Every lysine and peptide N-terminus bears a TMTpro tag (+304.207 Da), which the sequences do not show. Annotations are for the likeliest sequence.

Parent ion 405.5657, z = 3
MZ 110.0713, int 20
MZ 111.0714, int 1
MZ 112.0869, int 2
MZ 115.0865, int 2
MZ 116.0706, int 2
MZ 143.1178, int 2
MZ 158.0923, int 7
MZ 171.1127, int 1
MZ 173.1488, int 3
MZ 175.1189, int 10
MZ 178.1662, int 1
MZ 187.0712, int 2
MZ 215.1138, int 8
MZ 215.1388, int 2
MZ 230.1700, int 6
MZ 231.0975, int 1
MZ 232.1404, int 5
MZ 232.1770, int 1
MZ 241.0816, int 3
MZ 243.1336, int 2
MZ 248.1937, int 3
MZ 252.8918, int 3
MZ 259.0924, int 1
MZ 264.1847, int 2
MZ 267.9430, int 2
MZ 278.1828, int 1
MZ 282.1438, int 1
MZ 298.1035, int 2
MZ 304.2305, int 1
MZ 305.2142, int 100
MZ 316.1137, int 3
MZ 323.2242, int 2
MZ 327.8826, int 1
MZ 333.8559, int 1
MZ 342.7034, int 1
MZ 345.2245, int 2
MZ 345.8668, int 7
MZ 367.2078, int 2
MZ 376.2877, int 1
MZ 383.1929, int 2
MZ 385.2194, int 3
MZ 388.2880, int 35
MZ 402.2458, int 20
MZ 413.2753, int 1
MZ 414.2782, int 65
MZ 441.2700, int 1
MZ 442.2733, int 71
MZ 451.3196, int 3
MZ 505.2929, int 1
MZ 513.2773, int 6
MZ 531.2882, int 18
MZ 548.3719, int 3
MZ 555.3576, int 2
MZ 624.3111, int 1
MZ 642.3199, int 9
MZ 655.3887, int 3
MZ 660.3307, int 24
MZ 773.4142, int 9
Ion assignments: 175.1189 = y1 +R, 232.1404 = y2 +G, 345.2245 = y3 +L, 402.2458 = y4 +G, 531.2882 = y5 +E, 660.3307 = y6 +E, 773.4142 = y7 +I, 442.2733 = b1 +H, 555.3576 = b2 +I, 278.1828 = b2^2+, 342.7034 = b3^2+ +E, 158.0923 = y1-NH3, 215.1138 = y2-NH3, 385.2194 = y4-NH3, 513.2773 = y5-H2O, 642.3199 = y6-H2O, 414.2782 = a1, 143.1178 = int GL-CO, 171.1127 = int GL, 187.0712 = int EG, 215.1388 = int IE-CO, 231.0975 = int EE-CO, 241.0816 = int EE-H2O, 243.1336 = int IE, 259.0924 = int EE, 298.1035 = int EEG-H2O, 316.1137 = int EEG, 110.0713 = immonium H, 112.0869 = immonium R-NH3, 305.2142 = cleaved tag
First choice: HIEEGLGR
Est. probability: 99%
Runners-up: nothing close
Formula: C46[13C]7H88N14[15N]2O16
Theoretical neutral mass: 1213.6740 Da
Error: +1.1 ppm
Species: Mus musculus
Observed mass: 1213.675 Da

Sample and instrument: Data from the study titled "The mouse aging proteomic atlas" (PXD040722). Material from Mus musculus was analysed. Sample details: strain: C57BL/6J; genotype: wild type; mixed in run: ages 6, 15, 24 and 30 months. The sample was digested using trypsin. Acquisition was done on Orbitrap Fusion Lumos.